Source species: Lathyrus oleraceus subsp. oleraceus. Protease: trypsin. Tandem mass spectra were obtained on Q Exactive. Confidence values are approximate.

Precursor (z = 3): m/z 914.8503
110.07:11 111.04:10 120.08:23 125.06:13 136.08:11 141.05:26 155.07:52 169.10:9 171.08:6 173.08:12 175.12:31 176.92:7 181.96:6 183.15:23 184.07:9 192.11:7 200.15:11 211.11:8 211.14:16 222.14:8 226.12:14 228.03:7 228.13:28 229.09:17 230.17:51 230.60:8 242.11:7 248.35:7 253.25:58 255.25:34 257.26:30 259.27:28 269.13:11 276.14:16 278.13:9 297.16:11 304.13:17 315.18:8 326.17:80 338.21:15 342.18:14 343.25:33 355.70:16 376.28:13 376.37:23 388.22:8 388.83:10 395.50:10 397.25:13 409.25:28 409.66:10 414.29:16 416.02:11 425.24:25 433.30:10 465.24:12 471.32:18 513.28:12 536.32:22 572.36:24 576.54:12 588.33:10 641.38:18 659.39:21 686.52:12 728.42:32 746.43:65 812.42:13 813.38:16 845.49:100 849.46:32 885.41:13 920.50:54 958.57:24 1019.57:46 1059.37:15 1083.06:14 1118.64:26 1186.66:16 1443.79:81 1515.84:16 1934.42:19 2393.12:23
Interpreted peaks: 120.08 = immonium F, 175.12 = y1, 230.17 = intact tag, 326.17 = internal-PLD, 342.18 = internal-INN, 343.25 = b1, 414.29 = b2, 425.24 = internal-PLDV, 471.32 = b3, 513.28 = y4-NH3, 572.36 = b4, 641.38 = b5-H2O, 659.39 = b5, 728.42 = b6-H2O, 746.43 = b6, 845.49 = b7, 849.46 = y7, 920.50 = y8, 958.57 = b8, 1019.57 = y9, 1118.64 = y10, 1186.66 = b10, 1443.79 = y13
Proposed peptide: (tmt)-LAGTSSVINNLPLDVVAATFNLQR
Assignment confidence: 0.99
Could also be: n/a
Precursor mass error: +0.4 ppm
Matched intensity: 48%
Bonds covered: 15 of 23
Residues the ladder does not order: P12-D14, A18-Q23